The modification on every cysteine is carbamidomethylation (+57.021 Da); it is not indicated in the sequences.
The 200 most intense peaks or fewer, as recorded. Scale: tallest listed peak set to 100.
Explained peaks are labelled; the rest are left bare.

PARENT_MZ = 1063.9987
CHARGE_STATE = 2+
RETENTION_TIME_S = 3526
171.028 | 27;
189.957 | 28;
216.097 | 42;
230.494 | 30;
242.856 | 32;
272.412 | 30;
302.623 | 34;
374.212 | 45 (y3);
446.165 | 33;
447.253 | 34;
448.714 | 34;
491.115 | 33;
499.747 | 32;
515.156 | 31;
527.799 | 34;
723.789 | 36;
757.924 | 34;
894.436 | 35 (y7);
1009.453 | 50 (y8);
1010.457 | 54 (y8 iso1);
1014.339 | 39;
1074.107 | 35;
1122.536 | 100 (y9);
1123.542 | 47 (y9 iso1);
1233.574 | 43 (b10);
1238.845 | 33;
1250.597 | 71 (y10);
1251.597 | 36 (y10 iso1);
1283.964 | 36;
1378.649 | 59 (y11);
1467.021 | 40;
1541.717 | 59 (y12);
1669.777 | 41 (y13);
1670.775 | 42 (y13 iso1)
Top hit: ELSQQYQQLDDEYLQAR
Est. probability: 0.99
Modified residues: none
Calculated mass: 2125.9916 Da
Explained intensity: 49%
Bond coverage: 8 of 16
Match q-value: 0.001
Order not shown by the fragments: E1-Q4, D11-L14, Q15-R17

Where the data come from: Peptides were generated by digestion with trypsin. The spectra come from Orbitrap Fusion Lumos, and fragmentation was by HCD.